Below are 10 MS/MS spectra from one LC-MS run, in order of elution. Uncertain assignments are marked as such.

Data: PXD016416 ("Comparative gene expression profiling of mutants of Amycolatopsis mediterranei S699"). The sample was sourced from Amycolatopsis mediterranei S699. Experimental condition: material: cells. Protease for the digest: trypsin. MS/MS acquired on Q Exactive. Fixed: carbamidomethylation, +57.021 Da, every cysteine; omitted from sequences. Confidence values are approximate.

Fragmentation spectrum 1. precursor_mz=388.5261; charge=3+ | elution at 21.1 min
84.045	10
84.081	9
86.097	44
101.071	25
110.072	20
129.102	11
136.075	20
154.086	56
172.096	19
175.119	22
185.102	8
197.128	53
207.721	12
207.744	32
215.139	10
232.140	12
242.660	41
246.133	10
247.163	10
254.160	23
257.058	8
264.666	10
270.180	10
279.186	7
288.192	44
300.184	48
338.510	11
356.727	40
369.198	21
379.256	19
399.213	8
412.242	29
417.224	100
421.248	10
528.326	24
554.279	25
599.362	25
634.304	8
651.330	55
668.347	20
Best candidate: unassigned
Part of the spectrum fits: RPYPPGQHGR, charge 3, m/z 388.87; its peaks: 175.119 y1 | 232.140 y2 | 254.160 b2 | 369.198 y3 | 417.224 b3 | 554.279 y5 | 651.330 y6 | 668.347 b6

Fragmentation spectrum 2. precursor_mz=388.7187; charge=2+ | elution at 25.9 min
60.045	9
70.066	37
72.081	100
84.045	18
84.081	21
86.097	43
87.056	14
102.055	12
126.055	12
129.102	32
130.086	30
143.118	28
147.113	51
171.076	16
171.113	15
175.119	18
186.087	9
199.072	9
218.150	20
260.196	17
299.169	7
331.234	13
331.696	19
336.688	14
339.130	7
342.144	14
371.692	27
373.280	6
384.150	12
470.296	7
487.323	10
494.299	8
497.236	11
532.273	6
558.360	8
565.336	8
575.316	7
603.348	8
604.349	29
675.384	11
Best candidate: NPAYLAK, probability 98%
Peak annotations: 70.066 imm P | 84.081 imm K-NH3 | 86.097 imm L/I | 87.056 a1 | 129.102 y1-H2O | 130.086 y1-NH3 | 147.113 y1 | 218.150 y2 | 331.234 y3 | 331.696 y6(2+) | 494.299 y4 | 565.336 y5

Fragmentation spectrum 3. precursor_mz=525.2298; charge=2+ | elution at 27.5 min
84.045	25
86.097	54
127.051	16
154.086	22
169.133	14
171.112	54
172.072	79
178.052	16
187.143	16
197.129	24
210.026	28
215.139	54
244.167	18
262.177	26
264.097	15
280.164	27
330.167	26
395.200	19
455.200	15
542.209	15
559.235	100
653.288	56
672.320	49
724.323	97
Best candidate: unknown

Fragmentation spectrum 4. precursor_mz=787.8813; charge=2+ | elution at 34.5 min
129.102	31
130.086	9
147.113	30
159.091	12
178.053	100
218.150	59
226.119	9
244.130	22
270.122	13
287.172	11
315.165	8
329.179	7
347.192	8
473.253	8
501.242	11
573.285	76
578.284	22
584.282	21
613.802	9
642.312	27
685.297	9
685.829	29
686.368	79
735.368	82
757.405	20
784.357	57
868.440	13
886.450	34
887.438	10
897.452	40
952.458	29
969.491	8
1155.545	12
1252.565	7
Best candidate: unassigned

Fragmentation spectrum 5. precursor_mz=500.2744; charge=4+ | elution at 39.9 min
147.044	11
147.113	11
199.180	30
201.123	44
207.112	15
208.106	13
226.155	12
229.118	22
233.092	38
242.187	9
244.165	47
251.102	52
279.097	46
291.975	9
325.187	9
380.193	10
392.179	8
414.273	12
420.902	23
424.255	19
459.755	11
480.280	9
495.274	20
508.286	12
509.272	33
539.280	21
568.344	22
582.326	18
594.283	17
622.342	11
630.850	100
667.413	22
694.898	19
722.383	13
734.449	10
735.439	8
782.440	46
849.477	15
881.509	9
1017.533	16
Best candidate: none found

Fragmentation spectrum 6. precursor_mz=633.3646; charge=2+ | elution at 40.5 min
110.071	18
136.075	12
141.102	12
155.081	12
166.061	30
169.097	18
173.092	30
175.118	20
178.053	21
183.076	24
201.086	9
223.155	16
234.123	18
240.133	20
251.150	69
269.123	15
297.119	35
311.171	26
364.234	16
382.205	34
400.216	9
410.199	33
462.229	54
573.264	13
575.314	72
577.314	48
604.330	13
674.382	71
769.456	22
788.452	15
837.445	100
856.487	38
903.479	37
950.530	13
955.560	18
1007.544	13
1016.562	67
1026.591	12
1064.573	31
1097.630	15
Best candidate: unknown
Part of the spectrum fits: EAGGLYVLGTER, charge 2, m/z 632.83; its peaks: 175.118 y1 | 201.086 b2 | 462.229 y4 | 575.314 y5 | 674.382 y6 | 837.445 y7 | 950.530 y8 | 1064.573 y10

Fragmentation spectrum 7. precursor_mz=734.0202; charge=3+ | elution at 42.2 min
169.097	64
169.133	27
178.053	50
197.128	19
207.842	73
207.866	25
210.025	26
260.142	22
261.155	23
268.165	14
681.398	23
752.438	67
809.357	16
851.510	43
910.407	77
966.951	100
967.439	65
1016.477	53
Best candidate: unidentified

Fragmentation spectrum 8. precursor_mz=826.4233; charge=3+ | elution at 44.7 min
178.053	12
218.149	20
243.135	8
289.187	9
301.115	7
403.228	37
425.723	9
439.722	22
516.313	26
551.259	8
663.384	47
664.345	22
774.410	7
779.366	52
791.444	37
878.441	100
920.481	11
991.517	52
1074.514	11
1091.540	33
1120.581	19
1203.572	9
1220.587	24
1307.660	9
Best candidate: unknown

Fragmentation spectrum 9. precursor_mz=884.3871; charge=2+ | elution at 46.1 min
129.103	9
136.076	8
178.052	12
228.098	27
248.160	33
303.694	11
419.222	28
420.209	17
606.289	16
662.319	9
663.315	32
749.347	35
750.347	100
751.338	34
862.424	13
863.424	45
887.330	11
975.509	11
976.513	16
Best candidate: no confident match

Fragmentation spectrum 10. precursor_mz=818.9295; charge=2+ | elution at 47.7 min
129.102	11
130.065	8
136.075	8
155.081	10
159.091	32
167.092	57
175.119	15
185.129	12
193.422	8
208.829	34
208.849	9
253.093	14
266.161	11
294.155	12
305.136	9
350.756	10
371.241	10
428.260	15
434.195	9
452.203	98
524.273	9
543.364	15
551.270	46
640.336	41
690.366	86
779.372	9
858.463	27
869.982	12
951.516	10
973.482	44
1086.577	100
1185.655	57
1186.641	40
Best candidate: not identified